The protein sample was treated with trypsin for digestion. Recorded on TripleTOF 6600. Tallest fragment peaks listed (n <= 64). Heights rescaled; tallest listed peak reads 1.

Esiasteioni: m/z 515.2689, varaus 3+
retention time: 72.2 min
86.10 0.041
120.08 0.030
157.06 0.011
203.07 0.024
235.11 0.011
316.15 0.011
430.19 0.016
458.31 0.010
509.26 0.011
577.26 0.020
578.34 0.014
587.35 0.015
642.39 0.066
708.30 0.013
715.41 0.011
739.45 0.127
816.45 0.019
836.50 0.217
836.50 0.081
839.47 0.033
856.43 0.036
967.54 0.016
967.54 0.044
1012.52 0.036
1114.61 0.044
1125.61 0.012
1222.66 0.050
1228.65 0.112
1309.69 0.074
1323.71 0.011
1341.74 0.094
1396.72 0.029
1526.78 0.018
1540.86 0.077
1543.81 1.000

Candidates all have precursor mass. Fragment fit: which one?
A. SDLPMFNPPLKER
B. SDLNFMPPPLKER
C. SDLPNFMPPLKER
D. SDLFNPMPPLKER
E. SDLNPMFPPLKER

B

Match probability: 0.99
Peak identities: y5 642.39; y6 +P 739.45; y7 +P 836.50; y8 +M 967.54; y9 +F 1114.61; y10 +N 1228.65; y11 +L 1341.74; b2 +SD 203.07; b3 +L 316.15; b4 +N 430.19; b5 +F 577.26; b6 +M 708.30; y11-H2O 1323.71; precursor-H2O 3+ 509.26; Imm-L/I 86.10; Imm-F 120.08